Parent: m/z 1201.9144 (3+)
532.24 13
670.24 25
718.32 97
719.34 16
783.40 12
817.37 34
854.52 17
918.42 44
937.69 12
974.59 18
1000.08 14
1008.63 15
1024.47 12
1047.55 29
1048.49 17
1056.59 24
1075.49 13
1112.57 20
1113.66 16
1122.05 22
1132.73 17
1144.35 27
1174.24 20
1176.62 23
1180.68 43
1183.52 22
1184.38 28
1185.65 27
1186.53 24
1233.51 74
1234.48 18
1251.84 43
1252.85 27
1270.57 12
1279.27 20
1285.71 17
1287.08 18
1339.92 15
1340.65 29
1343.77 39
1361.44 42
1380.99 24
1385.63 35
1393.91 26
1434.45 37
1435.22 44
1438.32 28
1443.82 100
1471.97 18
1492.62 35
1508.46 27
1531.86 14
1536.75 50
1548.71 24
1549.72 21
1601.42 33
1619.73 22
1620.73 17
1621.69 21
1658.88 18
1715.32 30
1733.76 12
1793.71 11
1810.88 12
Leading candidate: unknown
Precursor neutral mass: 3602.721 Da

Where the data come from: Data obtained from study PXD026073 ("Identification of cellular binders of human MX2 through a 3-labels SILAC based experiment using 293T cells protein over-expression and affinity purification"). Taxonomy: Homo sapiens. Sample conditions: strain: 293T; material: cell lysate; extract: streptavidin affinity purification. For digestion, trypsin was used. Instrument = LTQ Orbitrap Velos. Fragments were measured at unit resolution, so match them within 0.5 m/z.